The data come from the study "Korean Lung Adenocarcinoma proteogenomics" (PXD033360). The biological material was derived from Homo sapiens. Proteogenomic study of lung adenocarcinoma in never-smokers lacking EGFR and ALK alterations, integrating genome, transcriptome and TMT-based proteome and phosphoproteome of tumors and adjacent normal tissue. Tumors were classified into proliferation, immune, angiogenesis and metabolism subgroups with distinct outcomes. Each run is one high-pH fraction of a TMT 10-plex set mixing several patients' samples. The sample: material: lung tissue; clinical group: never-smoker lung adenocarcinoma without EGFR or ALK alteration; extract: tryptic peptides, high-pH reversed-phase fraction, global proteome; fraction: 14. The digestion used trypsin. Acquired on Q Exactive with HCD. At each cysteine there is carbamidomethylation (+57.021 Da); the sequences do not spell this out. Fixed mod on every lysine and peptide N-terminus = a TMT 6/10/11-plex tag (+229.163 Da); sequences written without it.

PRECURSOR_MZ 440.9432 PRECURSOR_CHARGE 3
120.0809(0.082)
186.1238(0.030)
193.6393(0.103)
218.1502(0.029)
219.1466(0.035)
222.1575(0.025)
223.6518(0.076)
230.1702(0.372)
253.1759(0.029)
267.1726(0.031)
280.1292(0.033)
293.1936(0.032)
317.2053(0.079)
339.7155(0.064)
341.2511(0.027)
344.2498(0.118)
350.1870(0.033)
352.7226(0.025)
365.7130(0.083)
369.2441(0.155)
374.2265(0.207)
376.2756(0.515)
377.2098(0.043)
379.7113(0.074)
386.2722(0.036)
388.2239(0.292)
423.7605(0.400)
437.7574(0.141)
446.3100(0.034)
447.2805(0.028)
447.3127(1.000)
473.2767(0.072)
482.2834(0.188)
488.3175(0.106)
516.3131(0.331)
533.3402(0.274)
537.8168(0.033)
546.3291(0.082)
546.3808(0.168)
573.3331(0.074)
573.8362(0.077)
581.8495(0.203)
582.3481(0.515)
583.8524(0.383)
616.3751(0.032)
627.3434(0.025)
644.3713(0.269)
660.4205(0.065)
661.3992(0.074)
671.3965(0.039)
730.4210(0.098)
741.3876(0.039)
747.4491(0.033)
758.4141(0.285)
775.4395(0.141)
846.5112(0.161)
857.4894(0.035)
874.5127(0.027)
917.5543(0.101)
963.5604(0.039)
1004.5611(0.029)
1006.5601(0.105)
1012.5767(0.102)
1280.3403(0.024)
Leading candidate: RFQNVAK
Posterior probability: 99%
Chemical formula: C54[13C]8H103N15[15N]2O14 | Monoisotopic mass: 1319.8079 Da | Error: -0.1 ppm | Matched intensity: 54% | Bond coverage: 6 of 6 | Neutral mass: 1319.808 Da | Residues the ladder does not order: none
Matched peaks:
ion	m/z
immonium F	120.0809
b1^2	193.6393
whole tag	230.1702
b2^2	267.1726
y1	376.2756
b4-17^2	379.7113
b1	386.2722
b4^2	388.2239
b5^2	437.7574
y2	447.3127
b6^2	473.2767
b2-17	516.3131
b2	533.3402
y3	546.3808
b3-17	644.3713
y4	660.4205
b3	661.3992
a4	747.4491
b4-17	758.4141
b4	775.4395
a5	846.5112
b5-17	857.4894
b5	874.5127